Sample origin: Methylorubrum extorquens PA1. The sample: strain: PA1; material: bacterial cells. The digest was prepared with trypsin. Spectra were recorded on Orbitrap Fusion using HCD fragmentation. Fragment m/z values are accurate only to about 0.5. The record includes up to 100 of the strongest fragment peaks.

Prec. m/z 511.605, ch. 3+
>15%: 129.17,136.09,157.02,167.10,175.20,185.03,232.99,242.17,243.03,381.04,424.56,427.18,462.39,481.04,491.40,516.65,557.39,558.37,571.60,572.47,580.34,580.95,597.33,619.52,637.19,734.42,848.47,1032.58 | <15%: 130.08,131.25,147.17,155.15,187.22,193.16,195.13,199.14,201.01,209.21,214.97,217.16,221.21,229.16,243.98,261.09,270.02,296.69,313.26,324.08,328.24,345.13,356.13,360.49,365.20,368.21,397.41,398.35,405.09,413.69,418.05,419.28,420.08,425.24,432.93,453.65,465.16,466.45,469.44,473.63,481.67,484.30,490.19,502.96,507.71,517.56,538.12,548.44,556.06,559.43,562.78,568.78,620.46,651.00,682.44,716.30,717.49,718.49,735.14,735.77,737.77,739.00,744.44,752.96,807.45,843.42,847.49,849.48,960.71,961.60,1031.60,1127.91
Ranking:
1. EMLQALIDKSQEK: confident, 99%
Calculated mass: 1531.7916 Da
Matched intensity: 33%
Bond coverage: 9 of 12
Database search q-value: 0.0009
Organism: Methylorubrum extorquens
Residues whose order the peaks leave open: E1-M2, S10-E12
Labelled peaks: 129.17 = y1-H2O; 147.17 = y1; 261.09 = b2; 424.56 = y7++; 425.24 = y11+++; 481.04 = y8++; 484.30 = b4-H2O; 491.40 = y4; 516.65 = y9++; 571.60 = y10-H2O++; 580.34 = y10++; 619.52 = y5; 620.46 = y5 M+1; 637.19 = y11++; 734.42 = y6; 847.49 = y7; 960.71 = y8; 961.60 = y8 M+1; 1031.60 = y9